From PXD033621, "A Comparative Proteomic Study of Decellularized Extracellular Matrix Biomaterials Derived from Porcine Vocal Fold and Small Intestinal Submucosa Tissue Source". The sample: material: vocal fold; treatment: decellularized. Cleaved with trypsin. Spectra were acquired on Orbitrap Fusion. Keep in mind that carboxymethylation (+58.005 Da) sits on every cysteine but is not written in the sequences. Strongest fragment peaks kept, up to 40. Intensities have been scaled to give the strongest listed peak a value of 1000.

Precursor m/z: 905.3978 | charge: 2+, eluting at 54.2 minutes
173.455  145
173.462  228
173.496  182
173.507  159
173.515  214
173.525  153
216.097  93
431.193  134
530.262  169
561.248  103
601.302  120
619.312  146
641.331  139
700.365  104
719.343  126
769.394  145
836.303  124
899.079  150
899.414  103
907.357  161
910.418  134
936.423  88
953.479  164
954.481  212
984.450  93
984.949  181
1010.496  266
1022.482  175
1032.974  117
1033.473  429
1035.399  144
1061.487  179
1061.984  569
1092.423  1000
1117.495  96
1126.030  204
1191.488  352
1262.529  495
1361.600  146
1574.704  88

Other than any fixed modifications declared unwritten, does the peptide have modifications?
No, nothing to report.

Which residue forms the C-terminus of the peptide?
Arginine (R).

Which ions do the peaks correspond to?
mz,ion
561.248,y5
836.303,y7 +CN
1035.399,y9 +QA
1092.423,y10 +G
1191.488,y11 +V
1262.529,y12 +A
1361.600,y13 +V
619.312,b6
431.193,b4-H2O
530.262,b5-H2O
601.302,b6-H2O
700.365,b7-H2O
1117.495,b11-H2O

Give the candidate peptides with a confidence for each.
SPYTVAVGQACNPGACR
Match probability: 99%